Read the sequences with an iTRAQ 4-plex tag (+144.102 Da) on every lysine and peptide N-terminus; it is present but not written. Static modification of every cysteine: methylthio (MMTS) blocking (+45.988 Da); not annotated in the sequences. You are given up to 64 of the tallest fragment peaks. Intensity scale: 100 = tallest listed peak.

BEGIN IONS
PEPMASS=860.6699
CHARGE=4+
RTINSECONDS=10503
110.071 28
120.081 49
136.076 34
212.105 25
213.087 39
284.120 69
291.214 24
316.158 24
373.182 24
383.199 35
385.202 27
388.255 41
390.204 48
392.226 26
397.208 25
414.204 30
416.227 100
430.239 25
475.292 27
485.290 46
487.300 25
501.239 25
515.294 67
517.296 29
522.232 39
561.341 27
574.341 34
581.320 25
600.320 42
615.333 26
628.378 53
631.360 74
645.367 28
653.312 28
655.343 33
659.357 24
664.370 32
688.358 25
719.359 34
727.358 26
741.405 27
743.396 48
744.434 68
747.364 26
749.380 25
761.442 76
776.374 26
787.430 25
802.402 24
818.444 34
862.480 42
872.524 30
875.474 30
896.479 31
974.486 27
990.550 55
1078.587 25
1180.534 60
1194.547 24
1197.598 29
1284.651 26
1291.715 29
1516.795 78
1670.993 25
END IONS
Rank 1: GVDVIDCSSGGM(ox)TPDAVIPAGPGFQTPFASAIR
Probability correct: 90%
Monoisotopic mass: 3438.6380 Da | Share of listed intensity explained: 28% | Bonds covered: 9 of 32 | Observed mass: 3438.650 Da | Residues the ladder does not order: G1-D3, C7-I18, P19-F24, F28-R33
Fragment ions: 664.370 (y6) | 761.442 (y7) | 862.480 (y8) | 990.550 (y9) | 1516.795 (y15) | 416.227 (b3) | 515.294 (b4) | 628.378 (b5) | 743.396 (b6) | 487.300 (a4) | 212.105 (GPG internal) | 120.081 (immonium F)

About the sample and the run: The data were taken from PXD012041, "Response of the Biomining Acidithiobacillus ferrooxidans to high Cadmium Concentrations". The sample material stems from Acidithiobacillus ferrooxidans ATCC 53993. Experimental condition: strain: ATCC 53993; material: cells; itraq mix: control (114), adapted to 100 mM CdSO4 (115), 60 min shock in 75 mM CdSO4 (116). The enzyme used for digestion was trypsin. Instrument: TripleTOF 5600.